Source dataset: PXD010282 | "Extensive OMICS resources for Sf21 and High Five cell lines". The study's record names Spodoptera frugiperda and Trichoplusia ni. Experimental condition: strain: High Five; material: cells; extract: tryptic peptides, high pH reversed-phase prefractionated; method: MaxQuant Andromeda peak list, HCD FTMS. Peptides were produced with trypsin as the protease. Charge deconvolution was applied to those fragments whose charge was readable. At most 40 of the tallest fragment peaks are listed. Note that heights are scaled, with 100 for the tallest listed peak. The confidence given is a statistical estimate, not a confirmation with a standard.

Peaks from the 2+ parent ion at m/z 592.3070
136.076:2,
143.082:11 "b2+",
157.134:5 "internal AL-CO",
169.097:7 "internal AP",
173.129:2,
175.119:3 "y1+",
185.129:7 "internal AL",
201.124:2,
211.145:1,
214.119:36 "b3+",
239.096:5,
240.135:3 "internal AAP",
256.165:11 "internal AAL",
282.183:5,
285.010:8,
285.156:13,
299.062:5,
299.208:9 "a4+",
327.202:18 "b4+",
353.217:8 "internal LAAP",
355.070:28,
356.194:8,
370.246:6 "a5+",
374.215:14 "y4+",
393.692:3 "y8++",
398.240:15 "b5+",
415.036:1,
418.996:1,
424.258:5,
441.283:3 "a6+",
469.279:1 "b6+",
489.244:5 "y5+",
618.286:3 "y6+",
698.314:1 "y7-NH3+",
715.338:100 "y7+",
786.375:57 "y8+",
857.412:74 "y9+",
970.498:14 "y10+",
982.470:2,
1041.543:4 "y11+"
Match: AAALAAPEDAGAR (prob. 99%)
Explained intensity: 83%; Backbone bonds with an ion: 9 of 12; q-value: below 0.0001; Protein match: peptidylprolyl isomerase (LOC113494717, A0A7E5VKY5); Location: 322-334; Neutral mass: 1182.599 Da; Residues the ladder does not order: A10-A12